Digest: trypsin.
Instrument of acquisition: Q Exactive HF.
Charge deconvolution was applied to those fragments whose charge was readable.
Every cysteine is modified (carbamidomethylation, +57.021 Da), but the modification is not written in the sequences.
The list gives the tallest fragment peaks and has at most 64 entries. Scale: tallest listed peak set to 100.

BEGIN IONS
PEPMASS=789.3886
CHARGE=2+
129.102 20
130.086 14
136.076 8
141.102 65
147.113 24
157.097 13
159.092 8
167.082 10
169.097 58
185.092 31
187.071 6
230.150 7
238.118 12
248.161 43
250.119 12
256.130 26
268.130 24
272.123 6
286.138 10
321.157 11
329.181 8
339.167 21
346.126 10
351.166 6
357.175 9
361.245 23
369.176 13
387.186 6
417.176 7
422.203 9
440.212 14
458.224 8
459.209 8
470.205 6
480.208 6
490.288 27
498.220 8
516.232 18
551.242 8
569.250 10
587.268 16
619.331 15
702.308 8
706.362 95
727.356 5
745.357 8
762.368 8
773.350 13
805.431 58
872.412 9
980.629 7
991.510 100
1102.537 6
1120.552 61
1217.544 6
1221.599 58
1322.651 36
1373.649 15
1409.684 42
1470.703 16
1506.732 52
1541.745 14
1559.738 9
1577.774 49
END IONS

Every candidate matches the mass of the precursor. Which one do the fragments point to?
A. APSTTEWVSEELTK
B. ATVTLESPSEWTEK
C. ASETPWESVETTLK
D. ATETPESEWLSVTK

APSTTEWVSEELTK, candidate A. The b and y ion matches total 21 for A, 2 for B, 4 for C and 3 for D.

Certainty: almost certain, 99%
What each peak is:
| m/z | ion |
|---|---|
| 129.10 | y1-H2O |
| 130.09 | y1-NH3 |
| 141.10 | a2 |
| 147.11 | y1 |
| 157.10 | internal-PS-CO |
| 159.09 | immonium W |
| 167.08 | internal-PS-H2O |
| 169.10 | b2 |
| 185.09 | internal-PS |
| 230.15 | y2-H2O |
| 238.12 | b3-H2O |
| 248.16 | y2 |
| 256.13 | b3 |
| 268.13 | internal-PST-H2O |
| 286.14 | internal-PST |
| 329.18 | a4 |
| 339.17 | b4-H2O |
| 346.13 | internal-SEE |
| 357.18 | b4 |
| 361.25 | y3 |
| 387.19 | internal-PSTT |
| 417.18 | internal-TEW |
| 440.21 | b5-H2O |
| 458.22 | b5 |
| 459.21 | internal-SEEL |
| 490.29 | y4 |
| 516.23 | internal-PSTTE |
| 587.27 | b6 |
| 619.33 | y5 |
| 702.31 | internal-PSTTEW |
| 706.36 | y6 |
| 745.36 | y13-NH3^2 |
| 773.35 | b7 |
| 805.43 | y7 |
| 872.41 | b8 |
| 991.51 | y8 |
| 1102.54 | y9-H2O |
| 1120.55 | y9 |
| 1217.54 | b11 |
| 1221.60 | y10 |
| 1322.65 | y11 |
| 1409.68 | y12 |
| 1506.73 | y13 |
| 1577.77 | p |